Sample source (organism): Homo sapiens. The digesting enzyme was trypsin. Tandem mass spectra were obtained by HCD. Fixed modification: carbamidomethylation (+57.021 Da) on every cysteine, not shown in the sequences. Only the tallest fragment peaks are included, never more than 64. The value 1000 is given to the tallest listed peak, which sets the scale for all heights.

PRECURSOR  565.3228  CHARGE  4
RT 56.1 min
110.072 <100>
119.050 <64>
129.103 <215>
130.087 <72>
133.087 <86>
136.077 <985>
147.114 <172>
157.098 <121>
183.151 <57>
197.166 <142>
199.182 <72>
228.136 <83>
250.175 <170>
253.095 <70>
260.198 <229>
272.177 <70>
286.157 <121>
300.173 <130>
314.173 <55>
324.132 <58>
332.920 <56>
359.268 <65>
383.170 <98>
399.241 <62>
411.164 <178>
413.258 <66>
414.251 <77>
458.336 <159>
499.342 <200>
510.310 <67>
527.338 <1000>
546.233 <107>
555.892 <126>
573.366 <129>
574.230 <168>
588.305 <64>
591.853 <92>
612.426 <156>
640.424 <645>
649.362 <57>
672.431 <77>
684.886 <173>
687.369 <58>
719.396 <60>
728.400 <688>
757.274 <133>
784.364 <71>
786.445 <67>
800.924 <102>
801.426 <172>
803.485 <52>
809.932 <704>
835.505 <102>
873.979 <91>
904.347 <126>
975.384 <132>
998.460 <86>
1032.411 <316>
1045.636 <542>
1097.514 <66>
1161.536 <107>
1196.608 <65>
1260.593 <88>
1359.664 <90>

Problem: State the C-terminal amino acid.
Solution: That is lysine (K).

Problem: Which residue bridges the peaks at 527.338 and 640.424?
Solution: Gap: 113.086 | Match: leucine or isoleucine (L/I) | Residue mass: 113.084

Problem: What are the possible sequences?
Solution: {"KVWIIYSADHPLYVDVVLK": "99%"}

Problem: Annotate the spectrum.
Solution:
mz,ion
147.114,y(1)
260.198,y(2)
359.268,y(3)
458.336,y(4)
573.366,y(5)
672.431,y(6)
835.505,y(7)
1045.636,y(9)
591.853,y(10)(2+)
649.362,y(11)(2+)
684.886,y(12)(2+)
728.400,y(13)(2+)
809.932,y(14)(2+)
414.251,b(3)
527.338,b(4)
640.424,b(5)
803.485,b(6)
129.103,y(1)-H2O
130.087,y(1)-NH3
719.396,y(13)-H2O(2+)
800.924,y(14)-H2O(2+)
801.426,y(14)-NH3(2+)
510.310,b(4)-NH3
1196.608,b(10)-NH3
499.342,a(4)
612.426,a(5)
253.095,internal-DH
272.177,internal-WI-CO
286.157,internal-VW
300.173,internal-WI
314.173,internal-VDV
324.132,internal-ADH
399.241,internal-VWI
411.164,internal-SADH
413.258,internal-WII
588.305,internal-PLYVD
110.072,immonium H
136.077,immonium Y

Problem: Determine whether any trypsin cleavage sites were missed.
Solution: The count is 1, after K1.

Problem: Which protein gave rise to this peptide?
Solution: Interleukin-17 receptor A (IL17RA, Q96F46), residues 379 to 397.